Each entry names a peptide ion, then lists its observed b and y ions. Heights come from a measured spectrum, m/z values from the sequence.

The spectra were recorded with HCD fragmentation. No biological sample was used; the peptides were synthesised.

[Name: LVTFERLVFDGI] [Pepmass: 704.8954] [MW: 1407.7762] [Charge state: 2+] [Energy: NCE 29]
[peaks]
1. 132.102; I=260 (y1)
2. 189.123; I=310 (y2)
3. 213.160; I=540 (b2)
4. 304.150; I=120 (y3)
5. 314.207; I=150 (b3)
6. 451.219; I=220 (y4)
7. 639.348; I=170 (b11 2+)
8. 648.353; I=70 (y11 2+)
9. 746.420; I=170 (b6)
10. 819.472; I=90 (y7)
11. 859.504; I=140 (b7)
12. 948.515; I=170 (y8)
13. 958.572; I=540 (b8)
14. 1095.583; I=240 (y9)
15. 1105.641; I=200 (b9)
16. 1196.631; I=1000 (y10)
17. 1220.667; I=140 (b10)
18. 1277.689; I=110 (b11)
//

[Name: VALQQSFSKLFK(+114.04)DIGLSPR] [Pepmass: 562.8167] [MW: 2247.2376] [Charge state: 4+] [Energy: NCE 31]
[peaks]
1. 171.113; I=450 (b2)
2. 175.119; I=20 (y1)
3. 272.172; I=80 (y2)
4. 284.197; I=60 (b3)
5. 321.700; I=30 (y6 2+)
6. 359.204; I=220 (y3)
7. 412.255; I=30 (b4)
8. 472.288; I=170 (y4)
9. 500.283; I=80 (y8 2+)
10. 529.309; I=1000 (y5)
11. 540.314; I=20 (b5)
12. 541.307; I=20 (y13 3+)
13. 551.816; I=20 (b10 2+)
14. 570.318; I=20 (y14 3+)
15. 573.817; I=70 (y9 2+)
16. 613.004; I=50 (y15 3+)
17. 627.346; I=20 (b6)
18. 630.359; I=70 (y10 2+)
19. 642.393; I=210 (y6)
20. 655.690; I=160 (y16 3+)
21. 693.385; I=130 (y17 3+)
22. 694.406; I=90 (y11 2+)
23. 717.064; I=110 (y18 3+)
24. 737.922; I=180 (y12 2+)
25. 757.420; I=220 (y7)
26. 803.933; I=40 (b13 2+)
27. 811.457; I=190 (y13 2+)
28. 854.973; I=410 (y14 2+)
29. 919.002; I=450 (y15 2+)
30. 983.031; I=70 (y16 2+)
31. 999.558; I=40 (y8)
32. 1146.627; I=30 (y9)
33. 1259.711; I=20 (y10)
//

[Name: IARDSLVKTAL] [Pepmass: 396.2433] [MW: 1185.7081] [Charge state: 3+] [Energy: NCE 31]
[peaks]
1. 132.102; I=310 (y1)
2. 185.128; I=140 (b2)
3. 203.139; I=160 (y2)
4. 228.632; I=30 (b4 2+)
5. 266.179; I=30 (y5 2+)
6. 272.148; I=50 (b5 2+)
7. 304.187; I=130 (y3)
8. 341.230; I=40 (b3)
9. 432.282; I=500 (y4)
10. 442.272; I=20 (b8 2+)
11. 456.257; I=60 (b4)
12. 492.795; I=120 (b9 2+)
13. 501.801; I=90 (y9 2+)
14. 528.314; I=250 (b10 2+)
15. 531.350; I=370 (y5)
16. 537.319; I=1000 (y10 2+)
17. 543.289; I=780 (b5)
18. 656.373; I=340 (b6)
19. 755.441; I=200 (b7)
20. 883.536; I=50 (b8)
//

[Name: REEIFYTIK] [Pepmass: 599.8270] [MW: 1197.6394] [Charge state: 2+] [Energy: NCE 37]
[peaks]
1. 147.113; I=670 (y1)
2. 260.197; I=250 (y2)
3. 286.151; I=40 (b2)
4. 338.177; I=20 (b5 2+)
5. 361.245; I=90 (y3)
6. 415.194; I=200 (b3)
7. 470.232; I=60 (b7 2+)
8. 524.308; I=40 (y4)
9. 528.278; I=450 (b4)
10. 671.376; I=10 (y5)
11. 675.346; I=1000 (b5)
12. 838.409; I=570 (b6)
13. 939.457; I=550 (b7)
14. 1052.541; I=90 (b8)
//

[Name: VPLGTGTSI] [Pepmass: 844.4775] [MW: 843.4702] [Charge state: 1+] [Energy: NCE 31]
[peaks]
1. 197.128; I=440 (b2)
2. 219.134; I=120 (y2)
3. 310.213; I=120 (b3)
4. 320.182; I=50 (y3)
5. 367.234; I=290 (b4)
6. 377.203; I=60 (y4)
7. 468.282; I=260 (b5)
8. 478.251; I=100 (y5)
9. 525.303; I=200 (b6)
10. 535.272; I=310 (y6)
11. 626.351; I=170 (b7)
12. 648.356; I=120 (y7)
13. 713.383; I=160 (b8)
14. 745.409; I=1000 (y8)
//

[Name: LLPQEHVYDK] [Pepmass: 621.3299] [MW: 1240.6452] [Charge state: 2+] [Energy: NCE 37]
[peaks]
1. 147.113; I=340 (y1)
2. 227.175; I=160 (b2)
3. 262.140; I=410 (y2)
4. 331.169; I=20 (y5 2+)
5. 425.203; I=430 (y3)
6. 459.719; I=40 (y7 2+)
7. 508.246; I=1000 (y8 2+)
8. 524.271; I=280 (y4)
9. 564.788; I=20 (y9 2+)
10. 661.330; I=380 (y5)
11. 790.373; I=400 (y6)
12. 918.432; I=270 (y7)
13. 1015.484; I=610 (y8)
14. 1128.568; I=20 (y9)
//

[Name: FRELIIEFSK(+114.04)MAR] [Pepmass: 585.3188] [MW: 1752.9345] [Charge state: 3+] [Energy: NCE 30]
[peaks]
1. 175.119; I=120 (y1)
2. 246.156; I=140 (y2)
3. 273.655; I=20 (b4 2+)
4. 304.177; I=10 (b2)
5. 310.171; I=40 (y4 2+)
6. 330.197; I=20 (b5 2+)
7. 353.687; I=160 (y5 2+)
8. 377.197; I=270 (y3)
9. 386.739; I=20 (b6 2+)
10. 427.221; I=210 (y6 2+)
11. 433.219; I=40 (b3)
12. 451.261; I=50 (b7 2+)
13. 491.742; I=30 (y7 2+)
14. 546.303; I=300 (b4)
15. 548.284; I=60 (y8 2+)
16. 568.311; I=30 (b9 2+)
17. 619.334; I=280 (y4)
18. 659.388; I=1000 (b5)
19. 706.366; I=680 (y5)
20. 772.472; I=430 (b6)
21. 853.435; I=640 (y6)
22. 901.514; I=600 (b7)
23. 982.477; I=410 (y7)
24. 1048.583; I=90 (b8)
25. 1095.562; I=90 (y8)
26. 1135.615; I=50 (b9)
//

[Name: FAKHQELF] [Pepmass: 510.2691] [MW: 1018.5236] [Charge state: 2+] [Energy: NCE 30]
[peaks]
1. 166.086; I=450 (y1)
2. 219.113; I=260 (b2)
3. 279.170; I=280 (y2)
4. 306.666; I=50 (b5 2+)
5. 347.208; I=30 (b3)
6. 371.188; I=770 (b6 2+)
7. 401.216; I=50 (y6 2+)
8. 408.213; I=30 (y3)
9. 427.730; I=1000 (b7 2+)
10. 436.735; I=210 (y7 2+)
11. 484.267; I=40 (b4)
12. 536.271; I=30 (y4)
13. 612.325; I=130 (b5)
14. 673.330; I=70 (y5)
15. 741.368; I=460 (b6)
16. 801.425; I=210 (y6)
17. 854.452; I=320 (b7)
18. 872.462; I=170 (y7)
//